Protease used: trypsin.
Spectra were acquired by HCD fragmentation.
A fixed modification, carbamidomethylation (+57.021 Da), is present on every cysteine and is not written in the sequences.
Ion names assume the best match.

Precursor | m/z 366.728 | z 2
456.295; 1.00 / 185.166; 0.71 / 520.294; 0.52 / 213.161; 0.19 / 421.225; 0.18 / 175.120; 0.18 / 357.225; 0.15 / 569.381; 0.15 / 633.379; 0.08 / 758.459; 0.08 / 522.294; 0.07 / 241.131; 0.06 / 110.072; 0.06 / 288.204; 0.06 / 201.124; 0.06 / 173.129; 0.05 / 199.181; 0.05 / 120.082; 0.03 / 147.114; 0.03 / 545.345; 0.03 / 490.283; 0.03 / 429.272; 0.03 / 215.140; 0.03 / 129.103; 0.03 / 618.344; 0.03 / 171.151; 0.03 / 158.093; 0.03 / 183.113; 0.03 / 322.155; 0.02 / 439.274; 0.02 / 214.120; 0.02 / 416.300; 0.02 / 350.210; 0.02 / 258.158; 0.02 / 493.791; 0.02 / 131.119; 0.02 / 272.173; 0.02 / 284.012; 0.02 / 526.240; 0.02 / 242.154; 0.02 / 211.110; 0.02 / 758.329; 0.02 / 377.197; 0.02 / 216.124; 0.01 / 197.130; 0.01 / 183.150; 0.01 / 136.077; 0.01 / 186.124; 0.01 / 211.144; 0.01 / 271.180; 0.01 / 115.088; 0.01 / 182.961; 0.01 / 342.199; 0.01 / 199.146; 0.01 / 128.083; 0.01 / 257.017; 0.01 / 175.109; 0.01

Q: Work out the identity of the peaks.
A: y1 +R = 175.12; y2 +M[Oxidation] = 322.16; y3 +V = 421.23; y4 +V = 520.29; y5 +I = 633.38; b2 +VI = 213.16; y1-NH3 = 158.09; y2-CH4SO = 258.16; y3-CH4SO = 357.23; y4-CH4SO = 456.30; y5-CH4SO = 569.38; a2 = 185.17; internal VV-CO = 171.15; internal VV = 199.15

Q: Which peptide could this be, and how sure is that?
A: VIVVM[Oxidation]R (98%)

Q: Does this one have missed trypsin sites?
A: Zero.

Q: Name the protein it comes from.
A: Mediator of RNA polymerase II transcription subunit 27 (MED27, Q6P2C8), residues 200 to 205 (not unique: other genes encoding it, 2).

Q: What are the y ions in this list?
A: y1, y2, y3, y4 and y5.